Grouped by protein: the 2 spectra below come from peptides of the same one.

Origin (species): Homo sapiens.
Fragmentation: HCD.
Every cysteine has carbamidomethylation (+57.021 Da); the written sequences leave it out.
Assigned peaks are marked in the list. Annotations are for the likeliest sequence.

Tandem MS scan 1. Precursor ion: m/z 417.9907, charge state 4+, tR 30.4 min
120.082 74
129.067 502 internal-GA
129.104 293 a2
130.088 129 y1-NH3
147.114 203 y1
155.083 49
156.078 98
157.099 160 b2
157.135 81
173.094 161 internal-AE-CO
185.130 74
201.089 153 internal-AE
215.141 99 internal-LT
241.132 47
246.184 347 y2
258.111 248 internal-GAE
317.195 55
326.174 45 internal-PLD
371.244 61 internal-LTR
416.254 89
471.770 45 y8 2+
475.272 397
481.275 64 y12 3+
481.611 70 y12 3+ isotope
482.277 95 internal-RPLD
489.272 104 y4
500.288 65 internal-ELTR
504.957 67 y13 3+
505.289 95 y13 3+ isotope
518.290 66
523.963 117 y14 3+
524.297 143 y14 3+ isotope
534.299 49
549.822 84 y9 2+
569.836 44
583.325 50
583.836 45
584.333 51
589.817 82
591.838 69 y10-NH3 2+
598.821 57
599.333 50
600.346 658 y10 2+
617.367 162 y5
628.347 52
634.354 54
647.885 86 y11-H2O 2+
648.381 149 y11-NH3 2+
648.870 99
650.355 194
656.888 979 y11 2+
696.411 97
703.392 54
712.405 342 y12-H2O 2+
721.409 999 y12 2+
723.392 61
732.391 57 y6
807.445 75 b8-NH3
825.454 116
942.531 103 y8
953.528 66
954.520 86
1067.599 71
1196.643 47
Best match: VGAELTRPLDKNEVK [firm, 99%]

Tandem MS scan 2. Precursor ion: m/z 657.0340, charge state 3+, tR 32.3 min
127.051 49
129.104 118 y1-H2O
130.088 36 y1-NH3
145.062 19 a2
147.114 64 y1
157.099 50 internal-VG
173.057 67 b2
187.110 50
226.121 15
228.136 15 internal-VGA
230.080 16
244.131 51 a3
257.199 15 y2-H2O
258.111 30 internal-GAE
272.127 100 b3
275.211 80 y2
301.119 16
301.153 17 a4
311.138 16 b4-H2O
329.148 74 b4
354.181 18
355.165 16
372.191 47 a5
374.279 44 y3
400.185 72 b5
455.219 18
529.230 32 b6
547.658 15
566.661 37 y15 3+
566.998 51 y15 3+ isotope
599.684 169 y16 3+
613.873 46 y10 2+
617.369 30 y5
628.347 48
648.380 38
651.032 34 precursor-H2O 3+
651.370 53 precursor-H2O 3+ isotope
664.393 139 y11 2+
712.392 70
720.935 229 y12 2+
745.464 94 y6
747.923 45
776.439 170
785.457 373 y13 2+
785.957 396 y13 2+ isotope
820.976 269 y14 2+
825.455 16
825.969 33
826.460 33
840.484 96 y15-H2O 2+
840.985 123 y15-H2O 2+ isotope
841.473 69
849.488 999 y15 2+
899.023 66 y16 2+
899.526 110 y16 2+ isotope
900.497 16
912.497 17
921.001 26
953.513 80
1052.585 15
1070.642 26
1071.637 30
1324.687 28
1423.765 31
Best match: GDVGAELTRPLDKNEVKK [firm, 99%]

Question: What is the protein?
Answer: ATP-dependent RNA helicase SUPV3L1, mitochondrial (SUPV3L1, Q8IYB8).

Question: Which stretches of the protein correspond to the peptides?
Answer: GDVGAELTRPLDKNEVKK (78-95), VGAELTRPLDKNEVK (80-94).

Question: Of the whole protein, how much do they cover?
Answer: The sequence coverage is 18 of 786 residues, equal to 2%.